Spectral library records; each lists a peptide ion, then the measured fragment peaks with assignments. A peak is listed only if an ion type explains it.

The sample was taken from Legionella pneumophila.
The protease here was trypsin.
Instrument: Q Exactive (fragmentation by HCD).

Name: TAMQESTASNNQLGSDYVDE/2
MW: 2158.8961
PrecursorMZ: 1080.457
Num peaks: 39
101.071 89 immonium Q
104.053 184 immonium M
136.076 999 immonium Y
145.097 83 a2
148.061 317 y1
173.092 224 b2
242.077 90 internal-GSD-H2O
245.077 164 y2-H2O
260.088 210 internal-GSD
263.087 878 y2
304.133 133 b3
345.140 72 internal-QES
362.156 310 y3
366.130 260 internal-SDY
373.172 222 internal-LGSD
378.166 334 internal-DYV
389.149 170 internal-MQE
423.151 309 internal-GSDY
432.191 233 b4
444.184 69 internal-SNNQ
460.186 80 internal-AMQE
465.198 87 internal-SDYV
525.218 137 y4
543.222 129 b5-H2O
561.233 338 b5
630.256 108 b6-H2O
648.266 157 b6
731.304 164 b7-H2O
749.316 107 b7
766.287 69 y7-H2O
784.299 131 y7
802.341 269 b8-H2O
820.352 241 b8
897.384 266 y8
907.385 74 b9
1135.471 99 b11
1246.500 125 b12-NH3
1263.527 185 b12
1376.615 91 b13
Chance of being right: 99%

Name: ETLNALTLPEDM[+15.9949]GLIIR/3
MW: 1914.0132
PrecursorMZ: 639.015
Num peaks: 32
102.055 78 a1
175.119 314 y1
213.087 163 b2-H2O
231.098 46 b2
268.166 151 internal-ALT-H2O
284.197 43 internal-GLI
286.176 70 internal-ALT
288.203 280 y2
299.172 190 internal-LNA
326.171 72 b3-H2O
342.130 211 internal-PED
400.219 48 internal-TLNA
401.287 427 y3
412.255 43 internal-LNAL
440.214 202 b4-H2O
498.280 167 y9-CH4SO(2+)
511.252 562 b5-H2O
514.371 79 y4
529.261 237 b5
530.279 999 y9(2+)
571.394 322 y5
624.337 59 b6-H2O
654.430 195 y6-CH4SO
718.428 236 y6
725.384 369 b7-H2O
743.395 42 b7
769.457 390 y7-CH4SO
833.455 346 y7
898.501 195 y8-CH4SO
962.497 218 y8
995.553 713 y9-CH4SO
1059.552 838 y9
Chance of being right: 99%

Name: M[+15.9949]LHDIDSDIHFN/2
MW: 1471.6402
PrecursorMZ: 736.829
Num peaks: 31
110.072 999 immonium H
120.081 194 immonium F
133.061 52 y1
197.129 35 b2-CH4SO
233.132 135 a2
262.119 71 y2-H2O
263.103 50 y2-NH3
280.129 127 y2
334.187 61 b3-CH4SO
398.186 100 b3
398.219 44 internal-IHF
415.182 33 y7-H2O(2+)
417.188 217 y3
449.216 43 b4-CH4SO
513.213 97 b4
530.273 117 y4
597.267 152 b10(2+)
606.768 126 y10(2+)
626.297 67 b5
704.829 44 prec-CH4SO(2+)
732.329 39 y6
741.324 55 b6
847.359 54 y7
879.386 59 b8-CH4SO
943.381 229 b8
960.443 69 y8
992.469 86 b9-CH4SO
1028.477 43 a9
1056.468 324 b9
1075.470 93 y9
1212.529 51 y10
Chance of being right: 99%

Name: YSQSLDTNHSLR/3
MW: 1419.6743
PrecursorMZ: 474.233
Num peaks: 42
101.071 88 immonium Q
110.072 28 immonium H
136.076 999 immonium Y
173.129 103 internal-SL-CO
175.119 101 y1
188.103 23 internal-SQ-CO
198.087 36 internal-SQ-H2O
199.071 31 internal-DT-H2O
201.124 31 internal-SL
216.098 148 internal-SQ
217.082 15 internal-DT
223.108 203 a2
229.118 12 internal-LD
251.103 64 b2
256.650 21 y4(2+)
285.119 43 internal-SQS-H2O
288.203 37 y2
303.130 32 internal-SQS
316.150 18 internal-SLD
355.682 22 y6-NH3(2+)
361.151 20 b3-H2O
364.196 49 y6(2+)
375.235 108 y3
412.704 13 y7-H2O(2+)
421.710 70 y7(2+)
478.252 37 y8(2+)
512.294 86 y4
512.762 18 y9-H2O(2+)
521.768 97 y9(2+)
576.792 62 y10-H2O(2+)
577.283 68 y10-NH3(2+)
620.308 17 y11-H2O(2+)
626.338 60 y5
629.314 45 y11(2+)
710.359 15 y6-NH3
727.385 142 y6
824.403 14 y7-H2O
825.383 24 y7-NH3
842.412 191 y7
955.497 87 y8
1024.519 13 y9-H2O
1042.528 137 y9
Chance of being right: 99%

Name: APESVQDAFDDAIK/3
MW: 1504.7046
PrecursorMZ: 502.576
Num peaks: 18
101.071 459 immonium Q
102.055 91 immonium E
120.081 999 immonium F
129.102 553 y1-H2O
130.086 258 y1-NH3
147.113 411 y1
260.197 95 y2
367.160 67 b4-H2O
385.172 102 b4
446.262 111 y4
456.245 72 a5
466.229 216 b5-H2O
484.241 81 b5
561.288 338 y5
708.357 490 y6
727.327 263 b7
779.394 101 y7
894.419 94 y8
Chance of being right: 99%

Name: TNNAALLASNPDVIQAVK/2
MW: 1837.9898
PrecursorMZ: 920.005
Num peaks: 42
101.071 100 immonium Q
129.102 160 y1-H2O
130.086 101 y1-NH3
147.113 201 y1
186.087 123 internal-NA
199.181 90 internal-LL-CO
216.098 382 b2
227.176 107 internal-LL
229.155 153 y2-NH3
242.150 95 internal-IQ
246.181 101 y2
257.124 173 internal-NAA
300.130 129 internal-NNA
313.114 91 b3-NH3
317.218 124 y3
330.141 259 b3
370.208 124 internal-NAAL
383.167 96 b4-H2O
384.151 111 b4-NH3
401.178 423 b4
428.250 87 y4-NH3
445.277 267 y4
454.205 135 b5-H2O
455.189 236 b5-NH3
472.215 299 b5
558.361 294 y5
567.289 188 b6-H2O
568.272 337 b6-NH3
585.299 253 b6
624.335 94 internal-PDVIQA
657.430 153 y6
680.373 96 b7-H2O
681.356 185 b7-NH3
698.383 111 b7
752.391 88 b8-NH3
869.510 798 y8
983.553 299 y9
1070.585 739 y10
1141.622 999 y11
1254.706 682 y12
1367.791 396 y13
1438.827 223 y14
Chance of being right: 99%